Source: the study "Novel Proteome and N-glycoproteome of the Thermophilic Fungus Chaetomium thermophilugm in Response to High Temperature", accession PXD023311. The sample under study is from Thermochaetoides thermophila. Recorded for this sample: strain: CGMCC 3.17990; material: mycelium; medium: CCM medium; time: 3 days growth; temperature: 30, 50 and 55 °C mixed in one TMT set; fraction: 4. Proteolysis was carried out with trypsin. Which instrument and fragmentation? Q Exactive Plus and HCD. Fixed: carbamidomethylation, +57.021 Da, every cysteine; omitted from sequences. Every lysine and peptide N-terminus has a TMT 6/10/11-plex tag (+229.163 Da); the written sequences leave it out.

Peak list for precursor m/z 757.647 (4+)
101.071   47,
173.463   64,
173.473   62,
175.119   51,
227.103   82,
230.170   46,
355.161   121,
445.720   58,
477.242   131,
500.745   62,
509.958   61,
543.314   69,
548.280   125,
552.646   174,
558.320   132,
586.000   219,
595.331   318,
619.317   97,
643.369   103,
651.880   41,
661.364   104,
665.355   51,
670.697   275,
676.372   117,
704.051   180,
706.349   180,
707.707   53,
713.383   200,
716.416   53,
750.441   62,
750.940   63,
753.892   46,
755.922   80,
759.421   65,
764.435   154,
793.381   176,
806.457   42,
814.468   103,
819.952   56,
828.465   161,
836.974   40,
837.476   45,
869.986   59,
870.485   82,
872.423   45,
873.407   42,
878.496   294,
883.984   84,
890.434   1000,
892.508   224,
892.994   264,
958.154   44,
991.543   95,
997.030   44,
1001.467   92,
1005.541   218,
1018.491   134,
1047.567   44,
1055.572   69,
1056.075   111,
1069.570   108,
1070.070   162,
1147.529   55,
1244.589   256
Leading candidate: SPSRPRPPPTPQQQPEQPSSAAGASSR (very high)
Bond coverage: 13 of 26; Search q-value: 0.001; Precursor neutral mass: 3026.559 Da
What each peak is:
890.434: y10
595.331: b14+++
670.697: b16+++
1244.589: y13
1005.541: b16++
713.383: b17+++
706.349: y8
793.381: y9
552.646: b13+++
1070.070: b17++ isotope
828.465: b13++
764.435: b12++
1018.491: y11
477.242: y5
548.280: y6
355.161: int QPE
1069.570: b17++
643.369: b10-NH3++
619.317: y7
1001.467: y11-NH3
883.984: b14-NH3++
227.103: int PE
755.922: b12-NH3++
500.745: y11-H2O++
509.958: b12+++
445.720: y10++
819.952: b13-NH3++
1147.529: y12
175.119: y1
101.071: immonium Q
230.170: whole tag
872.423: y10-H2O
997.030: b16-NH3++
873.407: y10-NH3
651.880: b10++